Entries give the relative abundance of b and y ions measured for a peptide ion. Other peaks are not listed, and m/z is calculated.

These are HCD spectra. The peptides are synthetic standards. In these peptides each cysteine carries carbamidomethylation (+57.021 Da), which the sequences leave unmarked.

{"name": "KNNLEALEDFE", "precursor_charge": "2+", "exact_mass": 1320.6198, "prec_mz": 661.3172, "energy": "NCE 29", "mz": [148.060,295.129,335.680,357.188,392.222,410.156,456.743,470.272,514.256,539.198,599.315,652.282,670.352,723.320,783.436,852.362,912.479,1027.505,1174.574], "intensity": [72,87,3,5,4,11,4,16,5,9,32,7,41,4,49,2,27,100,15], "label": ["y1","y2","b6^2","b3","b7^2","y3","b8^2","b4","b9^2","y4","b5","y5","b6","y6","b7","y7","b8","b9","b10"]}

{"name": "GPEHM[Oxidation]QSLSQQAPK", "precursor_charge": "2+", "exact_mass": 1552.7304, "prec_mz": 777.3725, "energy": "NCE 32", "mz": [147.113,155.081,244.166,284.124,315.203,421.183,443.261,492.216,556.245,568.218,571.320,620.275,635.814,655.793,658.352,696.277,700.335,748.862,771.436,783.309,858.468,896.393,983.425,986.527,1111.484,1133.562,1239.542,1270.621,1310.579,1399.663], "intensity": [10,6,100,3,26,15,7,1,3,10,3,6,36,3,17,8,2,5,8,4,18,10,5,20,7,13,7,3,19,2], "label": ["y1","b2","y2","b3","y3","b4","y4","b9^2","b10^2","b5","y5","b11^2","y11^2","b12^2","y6","b6","y12^2","y13^2","y7","b7","y8","b8","b9","y9","b10","y10","b11","y11","b12","y12"]}

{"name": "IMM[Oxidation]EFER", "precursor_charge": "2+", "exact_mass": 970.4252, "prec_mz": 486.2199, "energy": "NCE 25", "mz": [175.119,245.132,304.162,364.158,392.167,429.678,451.230,521.210,580.273,727.308,797.321,858.348], "intensity": [5,21,3,13,6,49,9,1,26,100,1,45], "label": ["y1","b2","y2","y5^2","b3","y6^2","y3","b4","y4","y5","b6","y6"]}